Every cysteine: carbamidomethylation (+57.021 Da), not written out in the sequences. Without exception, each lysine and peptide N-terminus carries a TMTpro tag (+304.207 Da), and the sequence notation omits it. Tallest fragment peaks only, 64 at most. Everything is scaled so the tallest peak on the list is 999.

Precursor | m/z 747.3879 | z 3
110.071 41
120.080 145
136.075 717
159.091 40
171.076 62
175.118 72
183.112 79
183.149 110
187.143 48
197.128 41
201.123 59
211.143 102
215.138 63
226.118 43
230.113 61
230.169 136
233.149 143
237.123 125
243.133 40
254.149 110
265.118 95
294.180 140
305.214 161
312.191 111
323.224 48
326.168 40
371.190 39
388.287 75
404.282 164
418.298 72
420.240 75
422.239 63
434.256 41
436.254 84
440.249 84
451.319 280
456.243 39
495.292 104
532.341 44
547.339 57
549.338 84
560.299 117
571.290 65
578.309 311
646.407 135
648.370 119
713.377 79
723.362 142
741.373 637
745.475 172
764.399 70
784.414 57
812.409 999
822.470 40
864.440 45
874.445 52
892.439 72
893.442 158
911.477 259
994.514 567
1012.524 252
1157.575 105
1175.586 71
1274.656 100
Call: DGTYAVTYVPLTAGMYTL - near certain
Modified residues: only the fixed ones | Calculated mass: 2239.1407 Da | Precursor mass error: +0.5 ppm | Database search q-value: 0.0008 | Source protein: Filamin-B (Flnb, Q80X90) | Residues: 1187-1204 | Taxon: Mus musculus | Observed mass: 2239.142 Da
Fragment matches: 136.075 (immonium Y); 183.112 (internal VT-H2O); 183.149 (internal PL-CO); 197.128 (internal VP); 201.123 (internal VT); 211.143 (internal PL); 215.138 (y2-H2O); 230.113 (internal TAG); 233.149 (y2); 237.123 (internal TY-CO); 265.118 (internal TY); 294.180 (internal PLT-H2O); 305.214 (tag ion); 312.191 (internal PLT); 420.240 (b1); 440.249 (internal PLTAG); 560.299 (b3-H2O); 571.290 (internal PLTAGM); 578.309 (b3); 713.377 (a4); 723.362 (b4-H2O); 741.373 (b4); 784.414 (a5); 812.409 (b5); 911.477 (b6); 994.514 (b7-H2O); 1012.524 (b7); 1157.575 (b8-H2O); 1175.586 (b8); 1274.656 (b9)

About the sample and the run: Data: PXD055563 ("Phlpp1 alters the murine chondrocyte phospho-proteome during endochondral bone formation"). The sample was prepared from Mus musculus. For digestion, trypsin was used. Instrument: Orbitrap Fusion Lumos.